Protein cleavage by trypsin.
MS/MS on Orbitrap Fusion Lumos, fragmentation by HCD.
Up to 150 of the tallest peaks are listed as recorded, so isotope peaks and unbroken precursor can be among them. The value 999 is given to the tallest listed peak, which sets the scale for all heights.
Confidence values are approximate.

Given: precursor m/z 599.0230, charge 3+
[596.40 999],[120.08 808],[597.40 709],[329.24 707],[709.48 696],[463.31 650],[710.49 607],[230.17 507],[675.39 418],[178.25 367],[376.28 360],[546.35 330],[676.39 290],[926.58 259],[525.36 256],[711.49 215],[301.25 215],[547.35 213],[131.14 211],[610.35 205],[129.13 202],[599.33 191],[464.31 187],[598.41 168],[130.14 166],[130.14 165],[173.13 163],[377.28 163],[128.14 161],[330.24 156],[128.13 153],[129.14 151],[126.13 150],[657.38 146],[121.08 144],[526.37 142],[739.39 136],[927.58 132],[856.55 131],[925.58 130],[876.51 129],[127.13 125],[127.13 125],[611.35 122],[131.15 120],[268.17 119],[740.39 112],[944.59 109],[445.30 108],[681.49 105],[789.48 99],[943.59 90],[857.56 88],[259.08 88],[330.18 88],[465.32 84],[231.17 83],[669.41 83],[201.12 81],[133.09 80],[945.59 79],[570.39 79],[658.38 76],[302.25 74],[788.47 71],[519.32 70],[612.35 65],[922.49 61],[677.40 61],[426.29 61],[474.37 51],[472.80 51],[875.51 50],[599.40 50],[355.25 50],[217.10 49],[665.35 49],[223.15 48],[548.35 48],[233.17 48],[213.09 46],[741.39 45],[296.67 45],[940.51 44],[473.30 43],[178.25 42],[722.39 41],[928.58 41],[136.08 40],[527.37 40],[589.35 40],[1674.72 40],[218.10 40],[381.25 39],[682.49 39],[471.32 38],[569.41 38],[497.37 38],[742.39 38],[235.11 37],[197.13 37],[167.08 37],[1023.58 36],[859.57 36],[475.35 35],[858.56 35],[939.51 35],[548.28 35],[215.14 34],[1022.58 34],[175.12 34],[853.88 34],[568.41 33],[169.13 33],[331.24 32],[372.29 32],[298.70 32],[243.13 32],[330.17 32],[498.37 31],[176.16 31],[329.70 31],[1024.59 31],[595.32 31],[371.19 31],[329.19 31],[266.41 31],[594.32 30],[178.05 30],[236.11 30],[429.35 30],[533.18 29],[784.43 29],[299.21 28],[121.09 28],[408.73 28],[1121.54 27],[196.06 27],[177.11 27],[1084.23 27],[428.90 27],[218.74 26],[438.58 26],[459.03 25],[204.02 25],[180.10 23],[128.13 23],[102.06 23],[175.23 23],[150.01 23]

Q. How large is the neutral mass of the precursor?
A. Computed: 1794.047 Da. Method: (m/z − 1.00728) × 3.

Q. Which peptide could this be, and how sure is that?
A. [TMT6plex]-VPVALFSLEM[Oxidation]SK[TMT6plex], near certain

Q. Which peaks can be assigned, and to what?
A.
102.06,immonium E
120.08,immonium F
121.08,immonium F+i
126.13,reporter ion
127.13,reporter ion
127.13,reporter ion
128.13,reporter ion
128.13,reporter ion
128.14,reporter ion
129.13,reporter ion
129.14,reporter ion
130.14,reporter ion
130.14,reporter ion
131.14,reporter ion
131.15,reporter ion
169.13,int. PV-CO
173.13,int. SL-CO
197.13,int. PV
201.12,int. SL
215.14,int. LE-CO
217.10,int. FS-H2O
223.15,y2-H2O^2
230.17,cleaved tag
231.17,cleaved tag+i
235.11,int. FS
243.13,int. LE
268.17,int. PVA
296.67,y3-H2O^2
301.25,a1
302.25,a1+i
329.24,b1
330.17,int. SLE
376.28,y1
377.28,y1+i
381.25,int. PVAL
426.29,b2
445.30,y2-H2O
463.31,y2
464.31,y2+i
465.32,y2+2i
497.37,a3
525.36,b3
526.37,b3+i
527.37,b3+2i
546.35,y3-CH4SO
547.35,y3-CH4SO+i
548.35,y3-CH4SO+2i
568.41,a4
596.40,b4
597.40,b4+i
598.41,b4+2i
599.40,b4+3i
610.35,y3
611.35,y3+i
675.39,y4-CH4SO
676.39,y4-CH4SO+i
677.40,y4-CH4SO+2i
681.49,a5
682.49,a5+i
709.48,b5
710.49,b5+i
711.49,b5+2i
739.39,y4
740.39,y4+i
788.47,y5-CH4SO
856.55,b6
857.56,b6+i
858.56,b6+2i
859.57,b6+3i
875.51,y6-CH4SO
925.58,b7-H2O
939.51,y6
943.59,b7
1022.58,y7-CH4SO
1023.58,y7-CH4SO+i
1024.59,y7-CH4SO+2i